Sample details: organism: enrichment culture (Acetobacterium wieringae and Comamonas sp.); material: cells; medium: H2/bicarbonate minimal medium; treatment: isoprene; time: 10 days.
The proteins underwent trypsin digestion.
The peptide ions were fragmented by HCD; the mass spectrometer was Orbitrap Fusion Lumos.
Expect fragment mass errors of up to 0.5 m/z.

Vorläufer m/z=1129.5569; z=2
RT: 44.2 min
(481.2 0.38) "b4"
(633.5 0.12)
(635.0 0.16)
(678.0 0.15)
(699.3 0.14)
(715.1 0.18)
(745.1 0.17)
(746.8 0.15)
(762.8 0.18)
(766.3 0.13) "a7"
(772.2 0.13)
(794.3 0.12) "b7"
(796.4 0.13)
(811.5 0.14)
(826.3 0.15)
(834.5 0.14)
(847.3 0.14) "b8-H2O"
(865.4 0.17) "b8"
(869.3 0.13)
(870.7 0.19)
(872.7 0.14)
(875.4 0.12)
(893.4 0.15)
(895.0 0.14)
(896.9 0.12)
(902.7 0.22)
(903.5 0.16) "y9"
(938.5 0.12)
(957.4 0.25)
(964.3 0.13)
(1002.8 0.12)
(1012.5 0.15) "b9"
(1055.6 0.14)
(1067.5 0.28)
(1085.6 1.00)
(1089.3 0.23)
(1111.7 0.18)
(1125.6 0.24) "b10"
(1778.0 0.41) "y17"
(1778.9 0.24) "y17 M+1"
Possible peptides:
1) HDDLPESAFLMVGTIEDAVAK: probable
Calculated mass: 2257.0936 Da | Precursor error: +2.5 ppm | Intensity explained: 27% | Cleavages seen: 6 of 20 | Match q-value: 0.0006 | Precursor neutral mass: 2257.099 Da | Residues whose order the peaks leave open: H1-L4, P5-S7, M11-V12, G13-K21